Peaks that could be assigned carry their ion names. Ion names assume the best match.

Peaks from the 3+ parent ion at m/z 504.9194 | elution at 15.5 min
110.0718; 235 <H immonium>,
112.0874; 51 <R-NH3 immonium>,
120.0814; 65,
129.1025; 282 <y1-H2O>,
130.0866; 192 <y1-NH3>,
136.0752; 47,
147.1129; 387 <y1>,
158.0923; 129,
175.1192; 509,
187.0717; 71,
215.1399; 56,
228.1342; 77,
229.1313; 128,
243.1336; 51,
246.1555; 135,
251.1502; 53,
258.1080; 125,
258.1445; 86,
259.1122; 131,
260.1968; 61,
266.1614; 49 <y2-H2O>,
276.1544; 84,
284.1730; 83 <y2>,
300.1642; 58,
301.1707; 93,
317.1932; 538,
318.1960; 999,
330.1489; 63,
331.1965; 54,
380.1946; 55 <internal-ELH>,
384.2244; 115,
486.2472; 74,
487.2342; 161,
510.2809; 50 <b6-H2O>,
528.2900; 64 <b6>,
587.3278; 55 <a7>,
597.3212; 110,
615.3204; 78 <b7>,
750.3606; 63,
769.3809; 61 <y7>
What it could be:
1) IRGGGSSEGDAELHK (fairly confident, 90%)
Mods: none | Formula: C61H101N21O24 | Precursor mass error: +2.3 ppm | Intensity explained: 28% | Bonds covered: 5 of 14 | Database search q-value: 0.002 | Protein match: Rootletin-like coiled-coil domain-containing protein (lfi-1, A0A5E4LWV7) | Observed mass: 1511.736 Da | Order not fixed by the main ion series: I1-S6, G9-L13

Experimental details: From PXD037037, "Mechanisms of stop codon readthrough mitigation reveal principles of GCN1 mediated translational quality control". Species in the dataset: Caenorhabditis elegans and Homo sapiens. For digestion, trypsin was used. Fragmentation: HCD; instrument: Q Exactive HF.